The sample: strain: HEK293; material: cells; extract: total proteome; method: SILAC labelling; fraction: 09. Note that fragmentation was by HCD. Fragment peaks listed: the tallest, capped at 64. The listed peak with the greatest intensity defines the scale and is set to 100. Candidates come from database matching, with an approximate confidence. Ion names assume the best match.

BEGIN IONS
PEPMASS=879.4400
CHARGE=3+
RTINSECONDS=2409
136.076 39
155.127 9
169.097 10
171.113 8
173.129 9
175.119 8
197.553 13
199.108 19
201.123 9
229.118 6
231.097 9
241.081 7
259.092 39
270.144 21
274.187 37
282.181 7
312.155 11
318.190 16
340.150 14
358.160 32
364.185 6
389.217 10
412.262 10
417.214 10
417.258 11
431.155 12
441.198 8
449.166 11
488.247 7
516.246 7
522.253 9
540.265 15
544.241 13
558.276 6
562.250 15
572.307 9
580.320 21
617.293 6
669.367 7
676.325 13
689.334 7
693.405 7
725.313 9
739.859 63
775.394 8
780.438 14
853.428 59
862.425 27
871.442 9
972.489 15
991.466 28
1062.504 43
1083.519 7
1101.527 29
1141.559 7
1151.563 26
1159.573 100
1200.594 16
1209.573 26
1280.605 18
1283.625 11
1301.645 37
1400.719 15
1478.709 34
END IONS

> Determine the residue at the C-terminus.
That is arginine (R).

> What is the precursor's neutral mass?
In daltons, 2635.298, from (m/z − 1.00728) × 3.

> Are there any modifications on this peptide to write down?
Yes: carbamidomethylation on C2.

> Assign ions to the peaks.
ion	m/z
y1	175.119
y2	274.187
y3	389.217
y6	676.325
y7	775.394
y8	862.425
y9	991.466
y10	1062.504
y11	1209.573
y12	1280.605
y13++	689.334
y14	1478.709
y14++	739.859
b18-NH3++	972.489
TPA internal	270.144
TPAF internal	417.214
PAFAE internal	516.246

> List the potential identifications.
VC[+57.0215]KDDLVTVKTPAFAESVTEGDVR
Reliability: fairly confident

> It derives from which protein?
Dihydrolipoyllysine-residue succinyltransferase component of 2-oxoglutarate dehydrogenase complex, mitochondrial (DLST, P36957), residues 65 to 88.

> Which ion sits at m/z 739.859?
For m/z 739.859, the assignment is y14++: the last 14 residues (TPAFAESVTEGDVR), charge 2+.

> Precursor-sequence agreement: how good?
Taking 879.4461 as the calculated m/z, the error equals -6.9 ppm.

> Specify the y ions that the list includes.
y1, y2, y3, y6, y7, y8, y9, y10, y11, y12, y13 and y14.